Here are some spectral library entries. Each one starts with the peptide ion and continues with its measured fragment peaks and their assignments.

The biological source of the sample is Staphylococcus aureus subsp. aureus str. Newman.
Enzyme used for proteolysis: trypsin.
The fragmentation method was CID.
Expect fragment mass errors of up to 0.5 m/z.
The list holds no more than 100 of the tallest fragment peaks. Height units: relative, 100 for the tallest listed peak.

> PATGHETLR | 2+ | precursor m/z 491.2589
169.08	4.3 b2
175.13	3.3 y1
223.07	10.0
248.62	1.1
249.32	1.4
251.02	6.1
252.06	1.1
270.19	3.2
283.17	1.3
288.12	1.2
289.13	1.1
300.16	1.2
312.23	1.4
321.20	1.5
327.24	1.7
328.37	7.1
334.10	1.3
357.06	2.9
361.96	1.2
364.30	1.2
366.69	6.6
372.28	1.2
376.02	2.5
376.80	1.7
380.45	1.6
385.07	1.3
389.39	7.0 y3
390.28	2.4 y3 13C
398.30	23.8 y7-18(2+)
403.10	1.9
406.37	1.3
407.26	26.8 y7(2+)
409.34	1.6
410.46	1.3
411.54	1.1
423.12	1.4
424.28	5.0
425.17	1.3
426.06	1.5
427.26	2.3
428.71	2.7
431.00	1.1
432.10	1.3
433.90	5.2
434.74	1.4
435.37	1.1
436.36	2.4
439.96	1.8
442.74	16.5 y8(2+)
446.27	10.4 b5-18
448.41	1.6
455.99	4.4
458.98	1.4
460.10	4.5
460.99	4.1
461.85	1.6
464.05	5.9
465.06	4.6
465.84	1.3
468.97	11.0
469.86	4.3
471.34	1.4
473.37	19.4
474.31	5.3
476.33	1.4
478.98	2.3
479.71	1.2
482.29	100.0 p-18(2+)
483.33	3.1
518.24	8.2 y4
519.28	2.8 y4 13C
553.17	2.0
554.21	3.1
575.38	1.7
578.37	1.4
593.39	2.3 b6
595.60	1.7
601.30	1.2
615.23	1.7
619.30	13.2
629.15	1.2
648.34	3.0
655.34	8.5 y5
656.35	1.8 y5 13C
682.38	2.3
704.34	2.8
705.58	1.1
712.40	11.0 y6
713.37	4.8 y6 13C
714.45	2.6
732.44	13.9
753.37	1.3
764.49	1.4
796.51	1.5
807.42	2.3 b8
813.43	29.3 y7
814.50	4.7 y7 13C
836.47	2.8
851.23	2.0
884.48	3.2 y8
Assignment confidence: 99%